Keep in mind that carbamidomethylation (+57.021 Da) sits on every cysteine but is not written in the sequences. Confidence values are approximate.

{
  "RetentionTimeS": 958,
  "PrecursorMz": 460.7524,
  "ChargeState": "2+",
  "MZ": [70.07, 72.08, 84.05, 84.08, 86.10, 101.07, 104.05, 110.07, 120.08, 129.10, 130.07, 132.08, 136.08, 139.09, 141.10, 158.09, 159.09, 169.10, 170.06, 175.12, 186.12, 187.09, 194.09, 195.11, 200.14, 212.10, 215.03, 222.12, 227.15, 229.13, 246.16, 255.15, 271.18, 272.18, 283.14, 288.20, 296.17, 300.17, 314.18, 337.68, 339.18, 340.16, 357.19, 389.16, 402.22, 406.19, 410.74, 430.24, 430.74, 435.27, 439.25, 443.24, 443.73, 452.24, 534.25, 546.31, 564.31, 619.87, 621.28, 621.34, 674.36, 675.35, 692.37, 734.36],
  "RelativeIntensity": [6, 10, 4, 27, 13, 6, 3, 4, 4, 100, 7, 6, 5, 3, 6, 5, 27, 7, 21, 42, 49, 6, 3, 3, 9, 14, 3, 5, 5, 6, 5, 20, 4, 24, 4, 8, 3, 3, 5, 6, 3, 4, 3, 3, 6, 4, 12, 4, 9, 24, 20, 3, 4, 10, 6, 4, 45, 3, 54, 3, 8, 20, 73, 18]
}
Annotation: E-H2O immonium (84.05); K-NH3 immonium (84.08); L/I immonium (86.10); Q immonium (101.07); F immonium (120.08); y1-NH3 (158.09); y1 (175.12); b2-NH3 (212.10); b2 (229.13); y2-NH3 (271.18); y2 (288.20); y5-H2O++ (337.68); b3-H2O (339.18); b3-NH3 (340.16); b3 (357.19); y6-NH3++ (402.22); y6++ (410.74); y3 (435.27); precursor-NH3++ (452.24); y4-H2O (546.31); y4 (564.31); y5-H2O (674.36); y5-NH3 (675.35); y5 (692.37)
Proposed peptide: (carb)-GKQEFIR, probability 80% / GK(carb)QEFIR, probability 5%
Source protein: Chlorite dismutase (cld, A0A0S4KKY5)

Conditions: Sample organism: Candidatus Nitrospira inopinata. The digest was prepared with trypsin. Measured on Q Exactive HF (HCD).